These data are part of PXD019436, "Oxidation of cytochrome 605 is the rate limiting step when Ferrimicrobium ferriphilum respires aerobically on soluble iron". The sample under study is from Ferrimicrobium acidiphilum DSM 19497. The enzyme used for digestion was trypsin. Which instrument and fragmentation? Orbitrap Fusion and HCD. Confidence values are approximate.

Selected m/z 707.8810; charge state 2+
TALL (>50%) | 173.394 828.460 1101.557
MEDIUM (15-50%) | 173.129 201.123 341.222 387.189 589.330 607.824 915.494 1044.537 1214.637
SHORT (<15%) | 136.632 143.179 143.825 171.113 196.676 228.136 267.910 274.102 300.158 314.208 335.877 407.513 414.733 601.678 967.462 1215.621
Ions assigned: 589.33 y6; 828.46 y9; 414.73 y9²⁺; 915.49 y10; 1044.54 y11; 1101.56 y12; 1214.64 y13; 607.82 y13²⁺; 201.12 b2; 314.21 b3; 173.13 a2; 171.11 IG internal; 274.10 GES internal; 300.16 IGE internal; 387.19 IGES internal
First choice: TVIGESPAAGQSVAK (high)
Molecular formula: C60H103N17O22
Intensity explained: 70%
Bonds covered: 6 of 14
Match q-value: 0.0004
Protein match: non-specific serine/threonine protein kinase (pknB1, A0A0D8FTE6)
Location: 476-490
Protein's organism: Ferrimicrobium acidiphilum
Neutral mass: 1413.747 Da
Specificity: one end was not made by the enzyme
Residues whose order the peaks leave open: T1-V2, P7-A9, G10-K15